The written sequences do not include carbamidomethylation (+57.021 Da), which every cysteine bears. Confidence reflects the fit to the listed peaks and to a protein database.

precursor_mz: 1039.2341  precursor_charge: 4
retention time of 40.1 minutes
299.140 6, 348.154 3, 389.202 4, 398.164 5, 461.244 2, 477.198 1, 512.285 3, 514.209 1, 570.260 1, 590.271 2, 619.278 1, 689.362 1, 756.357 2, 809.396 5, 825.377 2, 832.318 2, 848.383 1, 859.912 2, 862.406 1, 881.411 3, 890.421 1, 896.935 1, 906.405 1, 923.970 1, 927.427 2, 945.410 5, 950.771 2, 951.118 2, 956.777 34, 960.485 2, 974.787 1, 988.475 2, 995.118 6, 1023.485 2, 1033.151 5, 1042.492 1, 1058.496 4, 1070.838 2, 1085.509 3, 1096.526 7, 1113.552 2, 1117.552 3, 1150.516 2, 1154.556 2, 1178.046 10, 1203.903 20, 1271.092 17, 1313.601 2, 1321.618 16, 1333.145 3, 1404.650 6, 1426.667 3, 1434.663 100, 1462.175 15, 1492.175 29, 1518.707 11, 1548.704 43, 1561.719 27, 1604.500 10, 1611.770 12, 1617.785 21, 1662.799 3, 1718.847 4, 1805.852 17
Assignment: YYAAESM(ox)LILDPETGEYSEEKTPSYGKDTLEDFFAK - 90%
Modified residues: oxidation on M7 | Monoisotopic mass: 4152.8926 Da | Bond coverage: 17 of 35 | Order not fixed by the main ion series: Y1-A3, A4-M7, P12-E13, G15-E16, S18-E19, P23-K27, D28-L30, E31-D32, F33-K36
Marked peaks: 299.140 = a2, 348.154 = int. PSY, 398.164 = b3, 461.244 = int. SM(ox)LI, 512.285 = y4, 756.357 = y6, 809.396 = y14^2, 832.318 = b7, 859.912 = y15^2, 881.411 = y23^3, 923.970 = y16^2, 945.410 = b8, 956.777 = y25^3, 988.475 = y17^2, 995.118 = y26^3, 1058.496 = b9, 1085.509 = y9, 1096.526 = y19^2, 1178.046 = y20^2, 1271.092 = y22^2, 1321.618 = y23^2, 1434.663 = y25^2, 1462.175 = b26-H2O^2, 1492.175 = y26^2, 1548.704 = y27^2, 1617.785 = y14, 1718.847 = y15

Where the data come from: The sample was taken from Arabidopsis thaliana. Conditions of this sample: material: rosette leaf, StrepTactin affinity eluate. The protein sample was treated with trypsin for digestion. For these measurements the instrument was Q Exactive.